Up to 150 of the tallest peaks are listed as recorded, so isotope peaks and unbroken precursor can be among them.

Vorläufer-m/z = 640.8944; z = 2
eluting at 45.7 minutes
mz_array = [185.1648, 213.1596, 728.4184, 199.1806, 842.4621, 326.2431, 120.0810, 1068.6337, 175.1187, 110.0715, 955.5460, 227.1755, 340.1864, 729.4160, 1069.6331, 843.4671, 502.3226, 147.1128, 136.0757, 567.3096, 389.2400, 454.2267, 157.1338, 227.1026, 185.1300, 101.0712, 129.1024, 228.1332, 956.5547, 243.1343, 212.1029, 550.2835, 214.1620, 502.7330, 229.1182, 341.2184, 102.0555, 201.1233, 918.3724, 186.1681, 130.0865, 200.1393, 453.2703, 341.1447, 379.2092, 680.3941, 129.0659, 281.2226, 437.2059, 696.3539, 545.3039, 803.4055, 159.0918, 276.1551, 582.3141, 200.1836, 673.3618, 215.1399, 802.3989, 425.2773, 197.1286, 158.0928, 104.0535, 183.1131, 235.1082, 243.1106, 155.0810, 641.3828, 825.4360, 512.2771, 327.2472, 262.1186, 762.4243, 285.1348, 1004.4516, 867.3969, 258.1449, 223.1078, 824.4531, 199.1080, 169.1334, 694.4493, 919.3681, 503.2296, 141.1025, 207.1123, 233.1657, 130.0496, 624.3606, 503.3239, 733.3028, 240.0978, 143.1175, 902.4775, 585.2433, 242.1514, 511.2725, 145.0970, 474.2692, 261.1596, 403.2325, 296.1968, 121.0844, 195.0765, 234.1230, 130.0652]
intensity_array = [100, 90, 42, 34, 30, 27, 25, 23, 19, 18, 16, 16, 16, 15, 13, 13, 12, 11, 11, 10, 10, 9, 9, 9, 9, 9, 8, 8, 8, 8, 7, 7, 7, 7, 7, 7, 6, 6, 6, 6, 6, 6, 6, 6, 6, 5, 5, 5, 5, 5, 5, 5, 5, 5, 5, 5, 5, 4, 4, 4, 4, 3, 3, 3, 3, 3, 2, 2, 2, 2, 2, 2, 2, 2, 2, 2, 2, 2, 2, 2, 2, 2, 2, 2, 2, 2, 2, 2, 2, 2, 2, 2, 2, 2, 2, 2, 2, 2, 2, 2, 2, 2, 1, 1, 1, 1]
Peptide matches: {"LVLINPELLEK": "99%"}
PTMs: none; Monoisotopic mass: 1279.7751 Da; Precursor mass error: -0.7 ppm; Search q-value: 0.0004; Observed mass: 1279.774 Da; Order not fixed by the main ion series: L1-V2, P6-E7
Interpreted peaks:
mz,ion
147.1128,y1
276.1551,y2
389.2400,y3
502.3226,y4
728.4184,y6
842.4621,y7
955.5460,y8
1068.6337,y9
213.1596,b2
326.2431,b3
129.1024,y1-H2O
130.0865,y1-NH3
258.1449,y2-H2O
824.4531,y7-H2O
825.4360,y7-NH3
185.1648,a2
199.1080,int PE-CO
199.1806,int LI-CO
200.1393,int IN-CO
212.1029,int NP
215.1399,int EL-CO
227.1026,int PE
227.1755,int LI
228.1332,int IN
243.1343,int EL
340.1864,int PEL
341.1447,int NPE
341.2184,int LIN
453.2703,int PELL
454.2267,int INPE
582.3141,int PELLE
102.0555,imm(E)
186.1681,a2 iso1
200.1836,int LI-CO iso1
214.1620,b2 iso1
327.2472,b3 iso1
503.3239,y4 iso1
729.4160,y6 iso1
843.4671,y7 iso1
956.5547,y8 iso1
1069.6331,y9 iso1

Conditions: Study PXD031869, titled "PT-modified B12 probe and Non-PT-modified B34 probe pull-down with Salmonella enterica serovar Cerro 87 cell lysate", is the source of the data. The analysed material came from Salmonella enterica subsp. enterica serovar Cerro. Sample details: strain: Cerro 87; material: cell lysate pull-down; medium: LB; treatment: PT-modified DNA probe B12 pull-down. For digestion, trypsin was used. Analysis was carried out on Q Exactive.